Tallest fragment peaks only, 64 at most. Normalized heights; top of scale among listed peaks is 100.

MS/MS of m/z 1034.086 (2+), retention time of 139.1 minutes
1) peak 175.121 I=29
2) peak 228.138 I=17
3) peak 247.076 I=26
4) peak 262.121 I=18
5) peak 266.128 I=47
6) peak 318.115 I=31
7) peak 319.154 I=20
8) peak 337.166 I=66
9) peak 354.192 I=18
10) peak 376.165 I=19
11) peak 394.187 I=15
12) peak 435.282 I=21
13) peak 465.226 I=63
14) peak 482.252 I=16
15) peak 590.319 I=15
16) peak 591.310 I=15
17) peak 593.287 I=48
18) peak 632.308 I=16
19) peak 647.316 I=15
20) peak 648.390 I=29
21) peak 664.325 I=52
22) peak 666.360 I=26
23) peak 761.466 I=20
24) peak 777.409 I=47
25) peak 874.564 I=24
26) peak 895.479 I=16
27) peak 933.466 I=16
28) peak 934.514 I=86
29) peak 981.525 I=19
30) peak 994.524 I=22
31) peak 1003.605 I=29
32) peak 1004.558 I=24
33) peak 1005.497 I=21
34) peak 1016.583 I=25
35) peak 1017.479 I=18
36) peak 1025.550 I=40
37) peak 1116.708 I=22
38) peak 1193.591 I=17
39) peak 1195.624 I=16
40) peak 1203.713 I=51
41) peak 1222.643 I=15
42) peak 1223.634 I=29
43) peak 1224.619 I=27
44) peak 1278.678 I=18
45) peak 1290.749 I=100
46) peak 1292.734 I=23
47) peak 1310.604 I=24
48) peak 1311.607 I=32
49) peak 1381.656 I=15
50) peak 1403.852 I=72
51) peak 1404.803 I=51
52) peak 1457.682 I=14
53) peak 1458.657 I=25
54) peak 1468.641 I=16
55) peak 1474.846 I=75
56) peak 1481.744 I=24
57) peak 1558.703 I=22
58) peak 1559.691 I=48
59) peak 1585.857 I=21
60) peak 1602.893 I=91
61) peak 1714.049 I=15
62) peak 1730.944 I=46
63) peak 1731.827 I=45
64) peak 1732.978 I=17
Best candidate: AQHQQALSSLELLNVLFR
ID confidence: very strong
Lower-ranked matches: n/a
Mods: none
Monoisotopic mass: 2066.1273 Da
Order taken from the database: A1-Q2, N14-V15, L16-F17
Assignments:
175.121	y1
228.138	internal LN
266.128	internal QH
319.154	b3-H2O
337.166	b3
394.187	internal QHQ
435.282	y3
465.226	b4
593.287	b5
648.390	y5
664.325	b6
761.466	y6
777.409	b7
874.564	y7
933.466	b9-H2O
934.514	y16++
1003.605	y8
1025.550	parent-NH3++
1116.708	y9
1193.591	b11
1203.713	y10
1290.749	y11
1403.852	y12
1474.846	y13

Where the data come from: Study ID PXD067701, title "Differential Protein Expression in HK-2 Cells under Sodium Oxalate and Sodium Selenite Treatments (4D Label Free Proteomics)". Material from Homo sapiens was analysed. Conditions of this sample: strain: HK-2; material: cells. Protease used: trypsin. Which instrument and fragmentation? Q Exactive and HCD.